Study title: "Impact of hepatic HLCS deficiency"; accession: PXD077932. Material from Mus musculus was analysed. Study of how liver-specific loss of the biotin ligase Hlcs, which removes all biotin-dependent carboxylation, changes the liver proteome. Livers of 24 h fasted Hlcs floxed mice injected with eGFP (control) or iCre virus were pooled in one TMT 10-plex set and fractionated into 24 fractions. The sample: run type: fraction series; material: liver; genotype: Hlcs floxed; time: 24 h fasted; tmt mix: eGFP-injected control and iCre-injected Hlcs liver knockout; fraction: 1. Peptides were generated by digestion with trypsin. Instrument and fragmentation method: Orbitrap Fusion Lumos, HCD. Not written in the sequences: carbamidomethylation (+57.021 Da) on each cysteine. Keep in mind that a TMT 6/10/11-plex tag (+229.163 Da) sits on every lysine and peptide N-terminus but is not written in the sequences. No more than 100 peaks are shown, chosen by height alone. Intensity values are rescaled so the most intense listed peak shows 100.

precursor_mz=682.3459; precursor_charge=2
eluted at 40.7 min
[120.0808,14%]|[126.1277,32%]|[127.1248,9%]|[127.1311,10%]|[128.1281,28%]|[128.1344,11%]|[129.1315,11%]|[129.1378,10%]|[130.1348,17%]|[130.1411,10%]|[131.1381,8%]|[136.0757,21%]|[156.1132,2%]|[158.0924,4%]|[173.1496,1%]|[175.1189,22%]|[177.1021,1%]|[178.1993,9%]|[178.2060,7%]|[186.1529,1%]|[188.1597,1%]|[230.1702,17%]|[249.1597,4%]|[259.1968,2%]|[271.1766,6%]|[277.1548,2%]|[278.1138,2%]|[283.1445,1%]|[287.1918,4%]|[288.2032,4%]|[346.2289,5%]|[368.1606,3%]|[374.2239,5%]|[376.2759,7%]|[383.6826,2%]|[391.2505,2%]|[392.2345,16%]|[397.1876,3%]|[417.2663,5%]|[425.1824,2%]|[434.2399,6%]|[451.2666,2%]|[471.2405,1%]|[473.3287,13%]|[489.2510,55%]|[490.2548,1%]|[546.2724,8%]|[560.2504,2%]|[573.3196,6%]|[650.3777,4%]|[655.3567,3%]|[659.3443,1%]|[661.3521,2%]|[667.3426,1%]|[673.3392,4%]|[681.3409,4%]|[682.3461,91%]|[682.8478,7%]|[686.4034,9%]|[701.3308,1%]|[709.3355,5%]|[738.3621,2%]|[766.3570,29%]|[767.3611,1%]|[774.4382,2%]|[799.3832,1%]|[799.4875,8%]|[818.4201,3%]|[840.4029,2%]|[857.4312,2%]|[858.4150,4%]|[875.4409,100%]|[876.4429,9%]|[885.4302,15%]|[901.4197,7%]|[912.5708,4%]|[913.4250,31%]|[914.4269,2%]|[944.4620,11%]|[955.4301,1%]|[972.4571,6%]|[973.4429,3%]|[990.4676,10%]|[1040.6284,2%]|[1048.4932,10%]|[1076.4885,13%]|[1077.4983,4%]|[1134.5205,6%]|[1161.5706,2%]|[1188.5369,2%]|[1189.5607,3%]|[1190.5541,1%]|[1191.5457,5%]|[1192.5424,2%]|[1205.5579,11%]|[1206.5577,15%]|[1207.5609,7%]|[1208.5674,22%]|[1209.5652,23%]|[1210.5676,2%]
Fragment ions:
120.0808: Imm-F
126.1277: tag reporter
127.1248: tag reporter
127.1311: tag reporter
128.1281: tag reporter
128.1344: tag reporter
129.1315: tag reporter
129.1378: tag reporter
130.1348: tag reporter
130.1411: tag reporter
131.1381: tag reporter
136.0757: Imm-Y
158.0924: y1-NH3
175.1189: y1
230.1702: tag ion
249.1597: YL-CO internal
259.1968: a1
271.1766: y2-NH3
277.1548: YL internal
278.1138: GYG internal
287.1918: b1
288.2032: y2
346.2289: a2
368.1606: YGF internal
374.2239: b2
425.1824: GYGF internal
434.2399: y3-NH3
451.2666: y3
471.2405: b3-H2O
489.2510: b3
490.2548: b3+i
546.2724: b4
655.3567: y5
673.3392: prec-H2O²⁺
681.3409: a5
682.3461: prec²⁺
682.8478: prec²⁺+i
709.3355: b5
738.3621: a6
766.3570: b6
767.3611: b6+i
818.4201: y6
858.4150: y7-NH3
875.4409: y7
876.4429: y7+i
885.4302: a7
913.4250: b7
914.4269: b7+i
973.4429: y8-NH3
990.4676: y8
1048.4932: a8
1076.4885: b8
1077.4983: b8+i
Call: GSN[+0.9840]GYGFYLR (0.99)
Chemical formula: C60[13C]4H91N14[15N]O18
Theoretical neutral mass: 1362.6771 Da
Precursor error: +0.1 ppm
Intensity explained: 74%
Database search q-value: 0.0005
Protein match: Na(+)/H(+) exchange regulatory cofactor NHE-RF3 (Pdzk1, Q9JIL4)
Protein positions: 249-258
Taxon: Mus musculus
Measured neutral mass: 1362.677 Da
Order taken from the database: none